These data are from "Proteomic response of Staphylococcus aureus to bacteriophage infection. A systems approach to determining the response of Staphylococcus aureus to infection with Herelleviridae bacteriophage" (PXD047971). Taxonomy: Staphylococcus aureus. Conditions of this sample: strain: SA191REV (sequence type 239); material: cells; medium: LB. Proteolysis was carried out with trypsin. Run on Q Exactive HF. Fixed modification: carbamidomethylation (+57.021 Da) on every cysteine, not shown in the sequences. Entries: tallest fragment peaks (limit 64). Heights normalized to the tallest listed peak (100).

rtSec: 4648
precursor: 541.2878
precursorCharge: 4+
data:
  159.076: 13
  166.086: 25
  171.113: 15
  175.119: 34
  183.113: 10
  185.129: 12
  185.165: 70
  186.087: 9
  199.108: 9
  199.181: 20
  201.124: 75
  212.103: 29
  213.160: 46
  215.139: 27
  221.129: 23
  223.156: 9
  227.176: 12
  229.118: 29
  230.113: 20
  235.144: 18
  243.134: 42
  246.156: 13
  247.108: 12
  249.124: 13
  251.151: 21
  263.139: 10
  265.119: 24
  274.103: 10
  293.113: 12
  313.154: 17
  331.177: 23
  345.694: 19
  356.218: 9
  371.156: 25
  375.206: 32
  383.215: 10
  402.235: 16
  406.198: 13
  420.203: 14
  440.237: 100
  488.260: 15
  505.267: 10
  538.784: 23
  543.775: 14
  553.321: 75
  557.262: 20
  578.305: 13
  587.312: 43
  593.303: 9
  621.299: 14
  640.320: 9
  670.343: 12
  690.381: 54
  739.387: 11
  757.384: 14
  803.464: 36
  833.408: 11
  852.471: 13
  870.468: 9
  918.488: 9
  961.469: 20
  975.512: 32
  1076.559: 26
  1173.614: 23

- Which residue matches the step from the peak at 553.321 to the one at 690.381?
  The separation is 137.060, consistent with histidine (H) at residue mass 137.059.

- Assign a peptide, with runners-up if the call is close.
  VLLEYVSANPTGDLHIGHAR (0.99)

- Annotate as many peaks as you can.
  y4 at 440.24, y5 at 553.32, int(DL-CO) at 201.12, a2 at 185.17, y6 at 690.38, b2 at 213.16, y11²⁺ at 587.31, int(LE) at 243.13, y7 at 803.46, y1 at 175.12, y9 at 975.51, int(DL) at 229.12, int(NP) at 212.10, int(LE-CO) at 215.14, y10 at 1076.56, int(PTGD) at 371.16, int(EY-CO) at 265.12, y10²⁺ at 538.78, y11 at 1173.61, int(LH) at 251.15, int(LL-CO) at 199.18, y6²⁺ at 345.69, int(YV-CO) at 235.14, y7²⁺ at 402.24, y9²⁺ at 488.26, int(IG) at 171.11, int(PTGDLH) at 621.30, y2 at 246.16, int(LEY) at 406.20, int(SA) at 159.08, y11-H2O²⁺ at 578.31, int(LL) at 227.18, int(EY) at 293.11, int(YV) at 263.14, y3 at 383.22, int(LEYV) at 505.27, int(TGD) at 274.10, int(LH-CO) at 223.16, int(PT) at 199.11, y8 at 918.49, int(LLE) at 356.22, int(AN) at 186.09

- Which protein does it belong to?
  Arginine--tRNA ligase (argS, Q932F6), residues 123 to 142.

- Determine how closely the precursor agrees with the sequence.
  The m/z should be 541.2893 in theory, so the error is -2.7 ppm.